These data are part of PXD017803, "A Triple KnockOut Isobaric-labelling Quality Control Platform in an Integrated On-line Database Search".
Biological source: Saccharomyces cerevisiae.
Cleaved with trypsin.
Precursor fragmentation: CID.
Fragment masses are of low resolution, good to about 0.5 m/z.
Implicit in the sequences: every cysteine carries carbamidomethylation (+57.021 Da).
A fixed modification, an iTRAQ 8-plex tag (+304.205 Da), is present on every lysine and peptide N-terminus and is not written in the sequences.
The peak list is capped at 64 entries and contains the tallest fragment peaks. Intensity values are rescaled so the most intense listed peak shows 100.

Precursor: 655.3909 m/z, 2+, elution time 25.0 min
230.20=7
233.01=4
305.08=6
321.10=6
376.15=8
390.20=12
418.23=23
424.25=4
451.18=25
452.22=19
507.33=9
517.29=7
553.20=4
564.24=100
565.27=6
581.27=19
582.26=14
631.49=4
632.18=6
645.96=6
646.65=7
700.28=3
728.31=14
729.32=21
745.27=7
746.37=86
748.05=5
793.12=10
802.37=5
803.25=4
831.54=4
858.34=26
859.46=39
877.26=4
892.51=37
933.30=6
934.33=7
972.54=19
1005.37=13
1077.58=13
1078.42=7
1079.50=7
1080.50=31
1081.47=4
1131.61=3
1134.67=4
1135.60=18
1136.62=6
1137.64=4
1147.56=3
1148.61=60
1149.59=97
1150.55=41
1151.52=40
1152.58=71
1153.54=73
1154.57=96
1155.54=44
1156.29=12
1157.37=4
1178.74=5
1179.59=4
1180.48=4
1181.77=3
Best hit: IVNDLIYR (confidence 99%)
Modifications: only the fixed ones; Formula: C53[13C]7H100N15[15N]O16; Intensity explained: 34%; From protein: Coatomer subunit gamma (SEC21, P32074); Residues: 249-256; Precursor neutral mass: 1308.767 Da
Fragment ions: y2-NH3 321.10 | a1 390.20 | b1 418.23 | y3 451.18 | b2 517.29 | y4 564.24 | y4 13C 565.27 | b3 631.49 | b4-H2O 728.31 | b4-NH3 729.32 | b4 746.37 | a5 831.54 | b5 859.46 | y7 892.51 | b6 972.54 | b7 1135.60 | b7 13C 1136.62